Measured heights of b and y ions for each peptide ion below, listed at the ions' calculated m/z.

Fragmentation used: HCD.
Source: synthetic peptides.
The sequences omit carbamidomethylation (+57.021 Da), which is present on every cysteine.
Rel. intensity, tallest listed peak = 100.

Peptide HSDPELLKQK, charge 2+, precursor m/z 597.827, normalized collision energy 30
147.113	40	y1
225.098	65	b2
275.171	31	y2
340.125	82	b3
403.266	24	y3
516.350	6	y4
524.775	32	b9(2+)
529.298	6	y9(2+)
566.221	11	b5
629.434	10	y5
679.305	23	b6
792.389	45	b7
855.530	100	y7
920.484	28	b8
970.557	37	y8
1057.589	45	y9

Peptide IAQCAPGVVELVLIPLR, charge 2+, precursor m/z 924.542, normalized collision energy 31
175.119	6	y1
185.128	8	b2
313.187	16	b3
385.256	51	y3
473.218	8	b4
498.340	11	y4
544.255	9	b5
611.424	13	y5
652.919	6	y12(2+)
688.437	1	y13(2+)
710.492	8	y6
797.397	3	b8
823.576	6	y7
896.466	1	b9
952.619	10	y8
1051.687	19	y9
1150.756	3	y10
1207.777	7	y11
1304.830	100	y12
1375.867	14	y13
1535.898	9	y14

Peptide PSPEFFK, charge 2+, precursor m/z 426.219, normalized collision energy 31
147.113	24	y1
185.092	49	b2
294.181	20	y2
334.176	27	y5(2+)
377.692	3	y6(2+)
411.187	4	b4
441.250	36	y3
558.256	5	b5
570.292	13	y4
667.345	100	y5
754.377	53	y6

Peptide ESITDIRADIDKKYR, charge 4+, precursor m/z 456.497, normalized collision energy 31
175.119	7	y1
217.082	4	b2
233.642	2	y3(2+)
297.690	35	y4(2+)
338.182	8	y2
355.203	4	y5(2+)
388.888	1	y9(3+)
411.745	20	y6(2+)
426.582	57	y10(3+)
464.925	29	y11(3+)
466.277	17	y3
498.607	100	y12(3+)
536.302	13	y13(3+)
565.313	3	y14(3+)
594.372	4	y4
639.370	8	y10(2+)
696.883	6	y11(2+)
709.399	3	y5
747.407	12	y12(2+)

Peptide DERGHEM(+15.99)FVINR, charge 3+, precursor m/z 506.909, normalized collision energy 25
298.133	20	b5(2+)
362.654	60	b6(2+)
402.246	80	y3
436.172	100	b7(2+)
501.314	60	y4
509.706	60	b8(2+)
559.240	40	b9(2+)
595.258	60	b5
648.383	60	y5

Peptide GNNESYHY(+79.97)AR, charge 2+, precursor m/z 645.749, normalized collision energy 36
172.072	34	b2
175.119	35	y1
246.156	14	y2
438.674	10	y6(2+)
489.186	68	y3
626.245	100	y4
789.308	62	y5
876.340	84	y6
1005.383	13	y7
1119.426	9	y8

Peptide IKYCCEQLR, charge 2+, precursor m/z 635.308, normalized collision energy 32
175.119	7	y1
242.186	13	b2
288.203	2	y2
405.250	7	b3
416.262	4	y3
433.186	2	y6(2+)
514.718	3	y7(2+)
545.304	4	y4
578.766	44	y8(2+)
705.335	13	y5
865.365	33	y6
982.412	1	b7
1028.429	100	y7
1156.524	4	y8

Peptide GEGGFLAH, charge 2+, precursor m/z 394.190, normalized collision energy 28
156.077	35	y1
187.071	37	b2
227.114	24	y2
244.093	4	b3
244.137	3	y4(2+)
272.648	2	y5(2+)
301.158	2	y6(2+)
340.198	17	y3
487.266	10	y4
544.288	11	y5
601.309	100	y6

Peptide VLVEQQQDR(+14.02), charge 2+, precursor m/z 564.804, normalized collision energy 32
189.135	28	y1
213.160	97	b2
304.162	9	y2
312.228	14	b3
344.672	6	y5(2+)
432.220	13	y3
458.728	9	y7(2+)
515.270	9	y8(2+)
560.279	29	y4
688.337	50	y5
817.380	95	y6
916.448	100	y7
1029.532	12	y8

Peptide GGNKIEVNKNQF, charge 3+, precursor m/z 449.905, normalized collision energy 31
115.050	17	b2
166.086	41	y1
229.093	8	b3
268.645	4	y4(2+)
300.161	9	b6(2+)
357.188	32	b4
408.188	9	y3
470.272	57	b5
470.764	12	b9(2+)
527.786	16	b10(2+)
536.283	27	y4
560.311	6	y9(2+)
591.815	6	b11(2+)
599.315	100	b6
617.333	36	y10(2+)
650.326	42	y5
698.383	19	b7
749.394	10	y6
940.521	6	b9

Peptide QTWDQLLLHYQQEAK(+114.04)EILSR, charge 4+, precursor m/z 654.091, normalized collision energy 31
175.119	8	y1
230.114	12	b2
262.151	23	y2
375.235	39	y3
430.253	12	y6(2+)
465.772	9	y7(2+)
488.319	44	y4
531.220	6	b4
539.278	7	y12(3+)
576.972	6	y13(3+)
594.323	4	y9(2+)
614.667	18	y14(3+)
617.362	68	y5
649.830	100	b10(2+)
652.362	17	y15(3+)
695.048	8	y16(3+)
733.390	43	y17(3+)
739.884	10	y11(2+)
795.417	18	y18(3+)
808.413	29	y12(2+)
859.500	29	y6
864.955	15	y13(2+)
877.928	20	b14(2+)
921.497	17	y14(2+)
930.537	11	y7
978.039	7	y15(2+)
1059.579	6	y8
1099.582	6	y17(2+)